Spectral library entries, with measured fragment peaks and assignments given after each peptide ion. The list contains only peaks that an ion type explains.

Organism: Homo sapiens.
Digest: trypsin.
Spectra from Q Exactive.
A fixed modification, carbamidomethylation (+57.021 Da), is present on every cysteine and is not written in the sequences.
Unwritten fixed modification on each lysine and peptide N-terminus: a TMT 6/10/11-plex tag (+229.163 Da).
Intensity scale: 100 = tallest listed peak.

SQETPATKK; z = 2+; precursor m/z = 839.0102
230.170 100.0 = whole tag
289.207 13.1 = a1
317.202 21.0 = b1
376.275 21.7 = y1
417.265 13.4 = a2
445.260 21.8 = b2
501.839 7.6 = y5++
546.309 18.7 = a3
574.304 35.5 = b3
647.357 14.2 = a4
675.351 26.9 = b4
733.532 11.4 = y2
834.580 7.6 = y3
843.441 10.7 = b6
905.615 8.3 = y4
1002.670 41.0 = y5
1103.718 9.8 = y6
Assignment confidence: 99%

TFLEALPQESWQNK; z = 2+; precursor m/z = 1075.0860
226.118 7.7 = PQ internal
230.170 100.0 = whole tag
303.223 10.5 = a1
331.217 32.1 = b1
376.276 27.2 = y1
442.193 4.5 = PQES internal
450.293 8.8 = a2
478.286 27.1 = b2
490.319 13.5 = y2
563.376 9.0 = a3
591.371 18.8 = b3
601.350 9.7 = y3-NH3
618.377 10.9 = y3
692.419 13.5 = a4
720.414 78.6 = b4
763.453 6.5 = a5
791.450 51.5 = b5
804.459 5.5 = y4
876.540 6.2 = a6
891.492 8.9 = y5
904.535 17.5 = b6
1245.641 16.1 = y8
Assignment confidence: 99%